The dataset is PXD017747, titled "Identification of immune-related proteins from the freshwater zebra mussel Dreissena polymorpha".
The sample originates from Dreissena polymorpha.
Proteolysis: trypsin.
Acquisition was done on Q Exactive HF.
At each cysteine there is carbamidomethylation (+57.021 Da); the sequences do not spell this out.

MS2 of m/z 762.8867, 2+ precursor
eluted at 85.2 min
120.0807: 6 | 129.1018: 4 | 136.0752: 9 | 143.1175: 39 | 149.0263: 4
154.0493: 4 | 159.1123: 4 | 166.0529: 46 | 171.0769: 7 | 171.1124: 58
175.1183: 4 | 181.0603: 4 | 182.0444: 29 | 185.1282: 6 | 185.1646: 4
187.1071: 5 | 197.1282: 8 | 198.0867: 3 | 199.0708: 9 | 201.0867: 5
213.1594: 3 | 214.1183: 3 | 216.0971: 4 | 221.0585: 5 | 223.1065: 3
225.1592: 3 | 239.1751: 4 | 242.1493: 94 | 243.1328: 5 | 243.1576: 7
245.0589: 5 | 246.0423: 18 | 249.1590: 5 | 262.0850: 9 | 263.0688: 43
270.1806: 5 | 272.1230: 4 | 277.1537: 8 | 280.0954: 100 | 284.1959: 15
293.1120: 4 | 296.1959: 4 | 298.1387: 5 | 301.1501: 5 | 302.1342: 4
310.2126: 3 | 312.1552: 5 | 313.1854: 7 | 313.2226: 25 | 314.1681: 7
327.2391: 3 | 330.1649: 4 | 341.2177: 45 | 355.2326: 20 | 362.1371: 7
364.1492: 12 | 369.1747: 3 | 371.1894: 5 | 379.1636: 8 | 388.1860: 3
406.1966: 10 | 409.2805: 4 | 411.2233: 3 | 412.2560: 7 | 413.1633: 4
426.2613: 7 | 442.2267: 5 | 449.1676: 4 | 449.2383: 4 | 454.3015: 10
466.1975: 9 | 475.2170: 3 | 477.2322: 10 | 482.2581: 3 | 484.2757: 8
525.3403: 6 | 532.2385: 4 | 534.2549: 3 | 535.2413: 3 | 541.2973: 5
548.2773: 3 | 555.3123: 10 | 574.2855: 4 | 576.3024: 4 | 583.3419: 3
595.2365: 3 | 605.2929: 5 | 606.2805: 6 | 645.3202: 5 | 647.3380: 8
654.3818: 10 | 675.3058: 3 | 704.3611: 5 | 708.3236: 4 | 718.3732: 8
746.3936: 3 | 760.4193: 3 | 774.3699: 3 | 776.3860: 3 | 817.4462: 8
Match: AVAVIAEYLESVNM[+15.9949] - firm
Mods: oxidation on M14 | Monoisotopic mass: 1523.7541 Da | Share of listed intensity explained: 70% | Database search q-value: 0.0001 | Organism: Dreissena polymorpha
Marked peaks: 280.0954 -> y2; 242.1493 -> b3; 171.1124 -> b2; 166.0529 -> y1; 341.2177 -> b4; 263.0688 -> y2-NH3; 143.1175 -> a2; 313.2226 -> a4; 355.2326 -> AVIA internal; 284.1959 -> AVI internal; 364.1492 -> AEY internal; 454.3015 -> b5; 477.2322 -> IAEY internal; 654.3818 -> b7; 406.1966 -> EYL internal; 136.0752 -> imm(Y); 466.1975 -> y4; 262.0850 -> y2-H2O; 277.1537 -> YL internal; 817.4462 -> b8; 379.1636 -> y3; 314.1681 -> IAE internal; 362.1371 -> y3-NH3; 525.3403 -> b6; 185.1282 -> IA internal; 270.1806 -> VAV internal; 201.0867 -> AE internal; 243.1328 -> LE internal; 187.1071 -> SV internal; 301.1501 -> SVN internal; 249.1590 -> YL-CO internal; 312.1552 -> LES-H2O internal; 159.1123 -> SV-CO internal; 449.1676 -> y4-NH3; 216.0971 -> y2-CH4SO; 708.3236 -> y6; 293.1120 -> EY internal; 330.1649 -> LES internal; 185.1646 -> VI-CO internal; 388.1860 -> EYL-H2O internal; 213.1594 -> VI internal; 214.1183 -> VN internal; 535.2413 -> EYLE internal; 595.2365 -> y5